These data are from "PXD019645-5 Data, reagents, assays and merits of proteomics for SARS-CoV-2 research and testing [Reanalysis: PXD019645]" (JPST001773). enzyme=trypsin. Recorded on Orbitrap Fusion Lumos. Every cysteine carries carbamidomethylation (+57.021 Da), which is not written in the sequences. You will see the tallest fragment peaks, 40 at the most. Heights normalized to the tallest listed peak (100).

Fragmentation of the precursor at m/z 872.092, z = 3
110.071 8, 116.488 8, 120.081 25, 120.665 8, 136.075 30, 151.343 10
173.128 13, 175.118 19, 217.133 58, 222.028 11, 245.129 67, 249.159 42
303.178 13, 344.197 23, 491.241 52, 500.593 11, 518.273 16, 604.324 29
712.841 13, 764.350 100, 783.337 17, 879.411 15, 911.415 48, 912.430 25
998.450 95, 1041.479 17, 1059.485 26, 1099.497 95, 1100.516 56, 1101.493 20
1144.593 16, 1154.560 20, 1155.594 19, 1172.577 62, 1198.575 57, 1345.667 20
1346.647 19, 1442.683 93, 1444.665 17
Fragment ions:
mz,ion
175.12,y1
303.18,y3
491.24,y5
604.32,y6
764.35,y7
911.42,y8
998.45,y9
1099.50,y10
1198.58,y11
1442.68,y13
1059.49,b9
1172.58,b10
712.84,y13-H2O++
1041.48,b9-H2O
1154.56,b10-H2O
249.16,a2
217.13,int PF-CO
245.13,int PF
344.20,int PFV
110.07,imm H
120.08,imm F
136.08,imm Y
Best hit: YLPTHSICSLPFVTSFCLGMGAR
Estimated probability: 0.99
Competing matches: none close
Modifications: only the fixed ones
Molecular formula: C117H180N30O32S3
Calculated mass: 2613.2542 Da
Matched intensity: 77%
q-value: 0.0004